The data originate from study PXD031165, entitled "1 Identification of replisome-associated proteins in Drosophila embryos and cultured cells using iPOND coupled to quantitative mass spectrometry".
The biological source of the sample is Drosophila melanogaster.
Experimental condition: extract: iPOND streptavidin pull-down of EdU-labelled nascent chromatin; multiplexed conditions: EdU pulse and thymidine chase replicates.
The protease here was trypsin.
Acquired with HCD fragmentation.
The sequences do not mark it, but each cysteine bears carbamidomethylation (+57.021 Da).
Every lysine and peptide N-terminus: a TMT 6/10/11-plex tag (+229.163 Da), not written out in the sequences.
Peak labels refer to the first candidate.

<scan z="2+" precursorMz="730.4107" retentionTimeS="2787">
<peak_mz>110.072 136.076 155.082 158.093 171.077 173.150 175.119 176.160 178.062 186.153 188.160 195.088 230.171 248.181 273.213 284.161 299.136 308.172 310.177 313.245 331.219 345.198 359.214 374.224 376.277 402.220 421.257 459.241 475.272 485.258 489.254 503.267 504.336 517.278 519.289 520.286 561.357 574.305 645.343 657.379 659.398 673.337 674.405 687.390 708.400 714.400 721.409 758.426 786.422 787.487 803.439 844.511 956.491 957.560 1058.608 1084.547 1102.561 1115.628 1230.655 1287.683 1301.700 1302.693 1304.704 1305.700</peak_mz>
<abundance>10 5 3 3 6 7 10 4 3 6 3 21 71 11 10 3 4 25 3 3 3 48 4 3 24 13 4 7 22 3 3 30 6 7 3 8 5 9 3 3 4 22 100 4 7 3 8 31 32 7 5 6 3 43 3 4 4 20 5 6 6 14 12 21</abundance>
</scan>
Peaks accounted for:
- 674.41: y4
- 230.17: tag ion
- 345.20: b1
- 957.56: y7
- 786.42: b6
- 758.43: a6
- 503.27: b3
- 376.28: y1
- 673.34: b5
- 475.27: a3
- 1115.63: y9
- 402.22: b2
- 721.41: precursor-H2O(2+)
- 787.49: y5
- 504.34: y2
- 171.08: P[+15.9949]G internal
- 844.51: y6
- 561.36: y3
- 1084.55: b9
- 299.14: P[+15.9949]GQ internal
- 645.34: a5
- 1058.61: y8
- 374.22: a2
- 657.38: y4-NH3
- 485.26: b3-H2O
- 956.49: b8
- 284.16: P[+15.9949]GL internal
Candidates, best first:
1. DGTP[+15.9949]GLP[+15.9949]GQK, probability 90%
PTMs: oxidation on P4 and oxidation on P7; Chemical formula: C57[13C]8H108N14[15N]2O21; Intensity explained: 66%; Measured neutral mass: 1458.807 Da